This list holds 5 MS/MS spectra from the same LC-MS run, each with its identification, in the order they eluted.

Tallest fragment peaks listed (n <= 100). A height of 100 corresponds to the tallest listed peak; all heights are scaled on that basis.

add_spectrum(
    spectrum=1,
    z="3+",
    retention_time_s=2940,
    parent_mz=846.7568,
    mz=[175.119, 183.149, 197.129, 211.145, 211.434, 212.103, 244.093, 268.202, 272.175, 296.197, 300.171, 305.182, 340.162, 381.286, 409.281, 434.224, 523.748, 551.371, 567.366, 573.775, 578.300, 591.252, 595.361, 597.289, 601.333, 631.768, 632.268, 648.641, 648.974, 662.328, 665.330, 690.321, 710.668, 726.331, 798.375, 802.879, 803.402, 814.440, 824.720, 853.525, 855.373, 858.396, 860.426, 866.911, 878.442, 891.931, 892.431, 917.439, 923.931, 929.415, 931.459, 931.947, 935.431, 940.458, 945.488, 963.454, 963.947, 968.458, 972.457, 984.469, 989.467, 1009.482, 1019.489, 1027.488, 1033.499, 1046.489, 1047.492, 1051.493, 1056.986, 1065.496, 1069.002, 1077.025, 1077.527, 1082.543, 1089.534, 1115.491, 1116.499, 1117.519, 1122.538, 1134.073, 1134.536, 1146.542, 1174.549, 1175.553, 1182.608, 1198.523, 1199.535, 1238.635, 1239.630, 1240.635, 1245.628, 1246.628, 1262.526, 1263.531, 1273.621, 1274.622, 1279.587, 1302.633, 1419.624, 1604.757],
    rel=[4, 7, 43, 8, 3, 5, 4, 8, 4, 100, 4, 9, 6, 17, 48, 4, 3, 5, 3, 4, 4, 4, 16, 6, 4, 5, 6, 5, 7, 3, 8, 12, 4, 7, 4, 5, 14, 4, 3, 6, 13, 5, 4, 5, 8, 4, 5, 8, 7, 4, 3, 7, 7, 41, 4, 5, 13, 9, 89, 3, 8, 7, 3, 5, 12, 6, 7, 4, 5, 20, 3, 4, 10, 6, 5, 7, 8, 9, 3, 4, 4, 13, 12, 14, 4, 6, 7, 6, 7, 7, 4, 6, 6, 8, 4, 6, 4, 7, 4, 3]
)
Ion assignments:
y6 578.300
y7 665.330
y9 878.442
y10 1009.482
y11 1146.542
y11^2 573.775
y13 1302.633
y16 1604.757
y16^2 802.879
y17^2 866.911
y18^2 923.931
y19^2 972.457
y20^2 1065.496
b2 197.129
b3 296.197
b4 409.281
b5 595.361
y7-64 601.333
y9-64 814.440
y9-18 860.426
y10-64 945.488
y11-64 1082.543
y13-64 1238.635
y17-17^2 858.396
y18-64^2 891.931
y19-64^2 940.458
y19-18^2 963.454
y19-17^2 963.947
y20-64^2 1033.499
y20-17^2 1056.986
a3 268.202
a4 381.286
a5 567.366
int(PN) 212.103
int(LW-28) 272.175
int(LW) 300.171
int(PNQ) 340.162
y18-64^2 iso1 892.431
y13-64 iso1 1239.630
y13-64 iso2 1240.635
Likeliest peptide: [+26.0157]-LGVLWPNQSSQGVHMNVSGGGM[+15.9949]LK
Match confidence: 0.90
Competing matches: -
Mods: an acetaldehyde adduct on the N-terminus and oxidation on M22
Explained intensity: 61%
Organism: Cupriavidus necator

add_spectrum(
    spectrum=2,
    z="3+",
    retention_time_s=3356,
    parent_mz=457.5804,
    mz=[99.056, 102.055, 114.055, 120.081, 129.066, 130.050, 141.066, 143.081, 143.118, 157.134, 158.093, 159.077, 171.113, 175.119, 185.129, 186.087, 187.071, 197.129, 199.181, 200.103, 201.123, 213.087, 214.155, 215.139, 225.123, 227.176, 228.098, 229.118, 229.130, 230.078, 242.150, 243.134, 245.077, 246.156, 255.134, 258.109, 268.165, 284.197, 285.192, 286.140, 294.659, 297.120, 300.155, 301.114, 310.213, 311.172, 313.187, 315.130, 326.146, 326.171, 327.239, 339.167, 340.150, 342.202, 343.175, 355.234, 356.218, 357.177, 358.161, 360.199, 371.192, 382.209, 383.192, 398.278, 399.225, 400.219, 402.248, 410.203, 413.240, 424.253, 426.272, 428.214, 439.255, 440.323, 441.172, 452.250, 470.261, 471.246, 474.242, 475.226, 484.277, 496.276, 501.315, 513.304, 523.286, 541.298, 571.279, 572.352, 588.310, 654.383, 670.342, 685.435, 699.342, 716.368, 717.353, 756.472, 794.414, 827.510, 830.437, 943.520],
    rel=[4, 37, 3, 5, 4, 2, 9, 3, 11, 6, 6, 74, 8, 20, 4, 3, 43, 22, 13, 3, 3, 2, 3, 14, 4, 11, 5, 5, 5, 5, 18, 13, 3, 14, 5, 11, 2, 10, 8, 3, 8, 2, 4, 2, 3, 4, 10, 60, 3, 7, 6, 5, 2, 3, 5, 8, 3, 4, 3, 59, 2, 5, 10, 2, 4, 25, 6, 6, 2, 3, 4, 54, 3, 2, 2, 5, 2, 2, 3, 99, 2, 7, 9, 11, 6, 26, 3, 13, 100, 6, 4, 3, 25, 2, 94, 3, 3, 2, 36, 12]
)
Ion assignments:
y1 175.119
y2 246.156
y3 360.199
y4 475.226
y5 588.310
y5^2 294.659
y6 717.353
y7 830.437
y8 943.520
b2 187.071
b3 258.109
b4 315.130
b5 428.214
b6 541.298
b7 654.383
y1-17 158.093
y2-17 229.130
y3-17 343.175
y5-17 571.279
y6-18 699.342
b4-18 297.120
b5-18 410.203
b6-18 523.286
a2 159.077
a5 400.219
a6 513.304
int(AG) 129.066
int(AA) 143.081
int(GI-28) 143.118
int(GI) 171.113
int(NA) 186.087
int(IL-28) 199.181
int(AAG) 200.103
int(IN[+0.9840]-28) 201.123
int(LE-28) 215.139
int(LE-18) 225.123
int(IL) 227.176
int(IN[+0.9840]) 229.118
int(N[+0.9840]N) 230.078
int(AGI) 242.150
int(LE) 243.134
int(GIL) 284.197
int(N[+0.9840]NA) 301.114
int(AAGI) 313.187
int(EIN[+0.9840]-18) 340.150
int(AGIL) 355.234
int(LLE) 356.218
int(EIN[+0.9840]) 358.161
int(LEIN[+0.9840]) 471.246
E immonium 102.055
Likeliest peptide: DAAGILLEIN[+0.9840]NAR
Match confidence: 0.99
Competing matches: -
Mods: deamidation on N10
Explained intensity: 81%

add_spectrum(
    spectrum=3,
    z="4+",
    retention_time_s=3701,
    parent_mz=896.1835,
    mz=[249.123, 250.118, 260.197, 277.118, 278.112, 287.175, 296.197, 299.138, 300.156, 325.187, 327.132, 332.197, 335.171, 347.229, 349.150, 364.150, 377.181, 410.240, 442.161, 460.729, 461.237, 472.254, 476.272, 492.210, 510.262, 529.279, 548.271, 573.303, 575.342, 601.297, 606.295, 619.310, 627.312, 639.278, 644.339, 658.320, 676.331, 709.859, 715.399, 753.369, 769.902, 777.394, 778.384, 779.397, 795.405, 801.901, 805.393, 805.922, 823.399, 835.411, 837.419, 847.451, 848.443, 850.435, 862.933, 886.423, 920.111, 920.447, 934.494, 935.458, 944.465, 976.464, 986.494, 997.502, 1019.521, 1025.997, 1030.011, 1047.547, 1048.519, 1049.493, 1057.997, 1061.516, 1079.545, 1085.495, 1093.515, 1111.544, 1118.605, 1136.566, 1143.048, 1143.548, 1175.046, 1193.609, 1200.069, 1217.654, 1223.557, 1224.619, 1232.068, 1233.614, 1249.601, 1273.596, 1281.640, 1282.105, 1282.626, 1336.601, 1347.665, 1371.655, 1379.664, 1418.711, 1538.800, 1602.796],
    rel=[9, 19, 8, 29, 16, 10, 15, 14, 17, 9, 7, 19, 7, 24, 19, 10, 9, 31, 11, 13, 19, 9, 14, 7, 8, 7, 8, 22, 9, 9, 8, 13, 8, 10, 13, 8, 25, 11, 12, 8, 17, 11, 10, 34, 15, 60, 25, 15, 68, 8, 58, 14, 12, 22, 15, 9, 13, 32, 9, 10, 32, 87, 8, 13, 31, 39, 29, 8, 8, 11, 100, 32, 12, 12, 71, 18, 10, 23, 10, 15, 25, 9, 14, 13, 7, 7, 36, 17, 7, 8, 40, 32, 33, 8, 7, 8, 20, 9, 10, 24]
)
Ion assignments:
y2 260.197
y3 347.229
y4 476.272
y5 575.342
y7 779.397
y8 850.435
y9 997.502
y10 1111.544
y11 1224.619
y12 1281.640
y13 1418.711
y13^2 709.859
y14^2 753.369
y15 1602.796
y15^2 801.901
y16^2 837.419
y18^2 976.464
y19^2 1057.997
y20^2 1093.515
y21^2 1175.046
y22^2 1232.068
y25^2 1379.664
y25^3 920.111
b3 332.197
b4 461.237
b5 548.271
b6 619.310
b7 676.331
b8 823.399
b9 920.447
b10 1019.521
y7-64 715.399
y10-64 1047.547
y12-64 1217.654
y15-64 1538.800
y15-64^2 769.902
y17-17^2 886.423
y18-64^2 944.465
y19-64^2 1025.997
y19-17^2 1049.493
y20-64^2 1061.516
y21-64^2 1143.048
y22-64^2 1200.069
y22-17^2 1223.557
y25-64^2 1347.665
b6-18 601.297
b7-18 658.320
b8-18 805.393
a8 795.405
int(FE-28) 249.123
int(NY-28) 250.118
int(FE) 277.118
int(NY) 278.112
int(PVV) 296.197
int(YY-28) 299.138
int(YY) 327.132
int(NYA) 349.150
int(FES) 364.150
int(VNY) 377.181
int(PVVN) 410.240
int(YYD) 442.161
int(PVVNY) 573.303
int(PSHGLN) 606.295
int(PVVNYA) 644.339
y21-64^2 iso1 1143.548
Likeliest peptide: ALFESAGFPVVNYAYYDAPSHGLNFAGM[+15.9949]VESLK isolated at M+1
Match confidence: 0.99
Competing matches: -
Mods: oxidation on M28
Explained intensity: 77%
Organism: Cupriavidus necator

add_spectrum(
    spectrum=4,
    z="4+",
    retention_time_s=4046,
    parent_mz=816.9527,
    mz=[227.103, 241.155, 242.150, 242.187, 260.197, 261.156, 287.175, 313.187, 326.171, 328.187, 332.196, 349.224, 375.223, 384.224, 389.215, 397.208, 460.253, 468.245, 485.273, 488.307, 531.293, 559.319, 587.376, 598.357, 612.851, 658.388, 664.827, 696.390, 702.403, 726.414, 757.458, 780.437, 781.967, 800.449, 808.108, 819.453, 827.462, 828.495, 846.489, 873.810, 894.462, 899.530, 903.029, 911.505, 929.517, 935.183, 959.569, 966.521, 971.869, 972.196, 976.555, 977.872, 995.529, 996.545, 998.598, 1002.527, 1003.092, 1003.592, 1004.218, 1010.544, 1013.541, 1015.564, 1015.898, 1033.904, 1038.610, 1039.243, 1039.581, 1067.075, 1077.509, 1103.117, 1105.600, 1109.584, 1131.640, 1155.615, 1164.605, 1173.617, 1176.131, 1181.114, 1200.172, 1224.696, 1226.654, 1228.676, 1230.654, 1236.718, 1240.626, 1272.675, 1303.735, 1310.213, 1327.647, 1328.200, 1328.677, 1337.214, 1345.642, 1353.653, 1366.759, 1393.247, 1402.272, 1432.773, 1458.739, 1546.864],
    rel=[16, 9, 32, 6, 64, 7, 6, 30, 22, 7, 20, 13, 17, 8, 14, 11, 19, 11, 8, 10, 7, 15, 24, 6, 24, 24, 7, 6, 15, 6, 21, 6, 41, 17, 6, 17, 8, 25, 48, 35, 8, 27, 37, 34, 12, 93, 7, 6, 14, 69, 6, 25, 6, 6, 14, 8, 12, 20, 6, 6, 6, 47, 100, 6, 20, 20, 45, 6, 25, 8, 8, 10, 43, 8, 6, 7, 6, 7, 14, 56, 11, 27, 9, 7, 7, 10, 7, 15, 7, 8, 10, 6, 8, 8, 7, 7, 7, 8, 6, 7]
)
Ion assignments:
y2 260.197
y3 375.223
y4 488.307
y5 587.376
y6 702.403
y11 1236.718
y14^2 781.967
y15^2 846.489
y16^2 903.029
y17^2 959.569
y18^2 1003.092
y19^2 1038.610
y21^2 1131.640
y22^2 1200.172
y22^3 800.449
y23^2 1228.676
y23^3 819.453
y24^2 1310.213
y24^3 873.810
y25^2 1366.759
y25^3 911.505
y26^2 1402.272
y26^3 935.183
y27^3 977.872
y28^3 1015.564
y29^3 1039.243
b3 332.196
b4 460.253
b5 531.293
b13 1345.642
b14 1458.739
b22^2 1176.131
y2-18 242.187
b13-18 1327.647
b24-17^2 1272.675
int(LQ) 242.150
int(ALQ) 313.187
int(PLD) 326.171
int(LDV) 328.187
int(ALQA) 384.224
y18^2 iso1 1003.592
y28^3 iso1 1015.898
y29^3 iso1 1039.581
Likeliest peptide: FALQALYGHGEASLIEGIRPINPLDVLDLK isolated at M+2
Match confidence: 0.99
Competing matches: -
Mods: none
Explained intensity: 61%
Organism: Cupriavidus necator

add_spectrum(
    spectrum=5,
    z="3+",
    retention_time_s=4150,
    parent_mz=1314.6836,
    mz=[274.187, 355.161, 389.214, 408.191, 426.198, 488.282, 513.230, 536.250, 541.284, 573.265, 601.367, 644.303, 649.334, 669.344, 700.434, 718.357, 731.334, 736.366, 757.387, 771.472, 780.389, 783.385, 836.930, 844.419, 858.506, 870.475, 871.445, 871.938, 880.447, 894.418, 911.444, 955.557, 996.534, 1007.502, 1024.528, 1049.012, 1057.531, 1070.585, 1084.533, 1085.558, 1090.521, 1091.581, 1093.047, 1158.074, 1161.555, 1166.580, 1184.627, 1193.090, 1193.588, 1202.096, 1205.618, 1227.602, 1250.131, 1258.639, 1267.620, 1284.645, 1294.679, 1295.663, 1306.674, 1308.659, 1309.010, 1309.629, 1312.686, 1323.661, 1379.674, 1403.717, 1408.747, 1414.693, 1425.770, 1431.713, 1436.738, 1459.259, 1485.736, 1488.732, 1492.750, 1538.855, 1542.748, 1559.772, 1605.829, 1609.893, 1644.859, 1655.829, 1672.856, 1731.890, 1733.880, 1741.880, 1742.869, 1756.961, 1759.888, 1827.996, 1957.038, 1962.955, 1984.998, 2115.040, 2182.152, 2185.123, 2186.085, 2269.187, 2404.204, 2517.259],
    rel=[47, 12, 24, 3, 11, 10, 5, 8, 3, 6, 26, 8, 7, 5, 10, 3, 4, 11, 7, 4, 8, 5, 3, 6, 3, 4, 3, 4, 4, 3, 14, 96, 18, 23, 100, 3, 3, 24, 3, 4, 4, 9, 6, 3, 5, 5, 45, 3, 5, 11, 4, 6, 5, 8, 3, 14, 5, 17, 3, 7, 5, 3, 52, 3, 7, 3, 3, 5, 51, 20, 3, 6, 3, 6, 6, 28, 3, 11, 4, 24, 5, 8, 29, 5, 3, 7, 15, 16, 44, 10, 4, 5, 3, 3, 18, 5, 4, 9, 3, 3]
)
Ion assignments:
y2 274.187
y3 389.214
y4 488.282
y5 601.367
y6 700.434
y7 771.472
y8 858.506
y9 955.557
y10 1070.585
y11 1184.627
y12 1312.686
y13 1425.770
y14 1538.855
y15 1609.893
y16 1756.961
y17 1827.996
y18 1957.038
y20 2182.152
y20^2 1091.581
y21 2269.187
y27^2 1459.259
b4 541.284
b5 669.344
b6 783.385
b7 911.444
b8 1024.528
b10 1284.645
b11 1431.713
b12 1488.732
b13 1559.772
b13^2 780.389
b14 1672.856
b14^2 836.930
b15 1759.888
b15^2 880.447
b17 1984.998
b18^2 1057.531
b19^2 1093.047
b20^2 1166.580
b21^2 1202.096
b22^2 1258.639
y12-18 1294.679
y12-17 1295.663
y13-17 1408.747
y16-17^2 870.475
b7-17 894.418
b8-17 1007.502
b10-17 1267.620
b11-17 1414.693
b13-17 1542.748
b14-17 1655.829
b15-18 1741.880
b15-17 1742.869
b15-18^2 871.445
b15-17^2 871.938
b18-17^2 1049.012
b19-17^2 1084.533
b20-17^2 1158.074
b21-18^2 1193.090
b21-17^2 1193.588
b22-17^2 1250.131
b23-17^2 1306.674
a8 996.534
a11 1403.717
a14 1644.859
a15 1731.890
int(PQE) 355.161
int(PYF) 408.191
int(PQEA) 426.198
int(PYFGA) 536.250
int(PQEAF) 573.265
int(PQEAFA) 644.303
int(PYFGAL) 649.334
Likeliest peptide: QRQQQNQLPYFGALSPQEAFALLQNDPSAVLVDVR isolated at M+1
Match confidence: 0.99
Competing matches: -
Mods: none
Explained intensity: 89%
Organism: Cupriavidus necator

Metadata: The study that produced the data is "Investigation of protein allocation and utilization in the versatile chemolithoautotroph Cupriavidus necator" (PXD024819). The specimen is from Cupriavidus necator H16. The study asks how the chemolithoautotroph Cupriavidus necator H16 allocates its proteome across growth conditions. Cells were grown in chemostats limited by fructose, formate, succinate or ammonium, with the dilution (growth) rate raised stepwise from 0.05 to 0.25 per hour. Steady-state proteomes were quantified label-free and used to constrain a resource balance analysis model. Conditions of this sample: strain: H16 (DSM 428); genome: GCA_000009285.2; material: whole cells; setting: chemostat steady state; medium: minimal medium, ammonium limitation (fructose carbon source); dilution rate: 0.25 per hour. The protease here was trypsin. Instrument: Q Exactive HF; fragmentation: HCD.